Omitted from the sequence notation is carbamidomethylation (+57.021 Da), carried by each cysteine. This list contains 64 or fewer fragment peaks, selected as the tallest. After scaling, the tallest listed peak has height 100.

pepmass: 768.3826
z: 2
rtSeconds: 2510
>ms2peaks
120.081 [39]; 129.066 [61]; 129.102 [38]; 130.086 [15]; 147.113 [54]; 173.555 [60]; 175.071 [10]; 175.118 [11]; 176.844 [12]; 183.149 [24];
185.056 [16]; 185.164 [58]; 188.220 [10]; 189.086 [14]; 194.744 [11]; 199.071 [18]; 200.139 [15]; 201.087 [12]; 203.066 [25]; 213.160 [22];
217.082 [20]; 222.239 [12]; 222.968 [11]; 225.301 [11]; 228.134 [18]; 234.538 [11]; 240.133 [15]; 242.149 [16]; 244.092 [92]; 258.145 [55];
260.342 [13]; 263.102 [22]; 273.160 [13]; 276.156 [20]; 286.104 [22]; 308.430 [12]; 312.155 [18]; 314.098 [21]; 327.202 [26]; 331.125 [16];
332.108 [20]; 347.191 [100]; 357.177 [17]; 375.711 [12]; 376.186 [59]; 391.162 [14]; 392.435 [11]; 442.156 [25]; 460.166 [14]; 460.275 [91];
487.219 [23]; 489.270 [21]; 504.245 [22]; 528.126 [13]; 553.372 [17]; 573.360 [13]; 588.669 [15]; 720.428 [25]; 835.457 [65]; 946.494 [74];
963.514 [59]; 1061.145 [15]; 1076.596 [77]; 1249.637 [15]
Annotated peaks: 147.11 = y1+, 276.16 = y2+, 347.19 = y3+, 460.28 = y4+, 573.36 = y5+, 720.43 = y6+, 835.46 = y7+, 963.51 = y8+, 1076.60 = y9+, 129.07 = b2+, 244.09 = b3+, 331.13 = b4+, 460.17 = b5+, 129.10 = y1-H2O+, 130.09 = y1-NH3+, 258.15 = y2-H2O+, 946.49 = y8-NH3+, 442.16 = b5-H2O+, 175.07 = int(DS-CO), 185.06 = int(DS-H2O), 189.09 = int(SE-CO), 199.07 = int(SE-H2O), 201.09 = int(AE), 203.07 = int(DS), 217.08 = int(SE), 242.15 = int(LQ), 263.10 = int(DF), 314.10 = int(DSE-H2O), 332.11 = int(DSE), 357.18 = int(LQD), 376.19 = int(DFL), 391.16 = int(QDF), 489.27 = int(DFLL), 504.25 = int(LQDF), 120.08 = imm. F
Putative peptide: GADSELQDFLLAEK - 99%
Elemental formula: C67H106N16O25 | Monoisotopic mass: 1534.7515 Da | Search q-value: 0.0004 | Precursor neutral mass: 1534.751 Da

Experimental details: Digestion enzyme: trypsin. Data acquired on Orbitrap Fusion.